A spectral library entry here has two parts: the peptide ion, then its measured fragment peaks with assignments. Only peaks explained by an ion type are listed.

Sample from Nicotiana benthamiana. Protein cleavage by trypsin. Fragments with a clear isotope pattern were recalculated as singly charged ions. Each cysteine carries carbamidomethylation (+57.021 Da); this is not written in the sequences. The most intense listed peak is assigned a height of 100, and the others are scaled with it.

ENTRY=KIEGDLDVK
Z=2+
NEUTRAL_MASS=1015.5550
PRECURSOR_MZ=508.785
|mz|Abund %|annotation|
|:-:|:-:|:-:|
|101.108|6|a(1)|
|129.102|100|y(1)-18|
|130.086|16|y(1)-17|
|147.113|37|y(1)|
|201.123|11|internal DL-28|
|228.171|5|y(2)-18|
|229.118|5|internal DL|
|242.186|4|b(2)|
|246.181|55|y(2)|
|371.228|3|b(3)|
|474.292|10|y(4)|
|543.279|4|b(5)|
|646.341|9|y(6)|
|754.363|4|b(7)-17|
|757.373|8|y(7)-18|
|771.389|38|b(7)|
|775.384|37|y(7)|
|842.460|3|a(8)|
|870.459|3|b(8)|
|888.468|25|y(8)|
Estimated probability: 99%